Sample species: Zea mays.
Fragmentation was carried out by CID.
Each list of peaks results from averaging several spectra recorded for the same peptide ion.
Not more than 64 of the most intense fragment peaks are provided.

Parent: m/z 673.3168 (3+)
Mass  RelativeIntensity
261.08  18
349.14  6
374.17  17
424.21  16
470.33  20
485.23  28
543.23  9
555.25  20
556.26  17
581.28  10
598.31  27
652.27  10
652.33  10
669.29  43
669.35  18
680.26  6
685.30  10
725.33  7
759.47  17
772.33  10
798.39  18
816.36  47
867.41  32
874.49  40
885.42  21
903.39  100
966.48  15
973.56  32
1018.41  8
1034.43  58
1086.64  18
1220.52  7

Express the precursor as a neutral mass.
Computed: 2016.929 Da. Method: (m/z − 1.00728) × 3.

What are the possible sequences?
AAINDIAESVMSFNMNYK
Est. probability: 99%

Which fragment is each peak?
349.14 -> internal SFN; 424.21 -> y3; 485.23 -> b5; 555.25 -> y4; 581.28 -> b6-17; 598.31 -> b6; 652.27 -> y5-17; 652.33 -> b7-17; 669.29 -> y5; 669.35 -> b7; 798.39 -> b8; 816.36 -> y6; 867.41 -> b9-18; 885.42 -> b9; 903.39 -> y7; 966.48 -> b10-18; 1034.43 -> y8; 1220.52 -> y10

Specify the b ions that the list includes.
b5, b6, b7, b8 and b9.

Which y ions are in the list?
y3, y4, y5, y6, y7, y8 and y10.

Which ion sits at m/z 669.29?
m/z: 669.29 | Ion: y5 | Description: the last 5 residues (NMNYK), charge 1+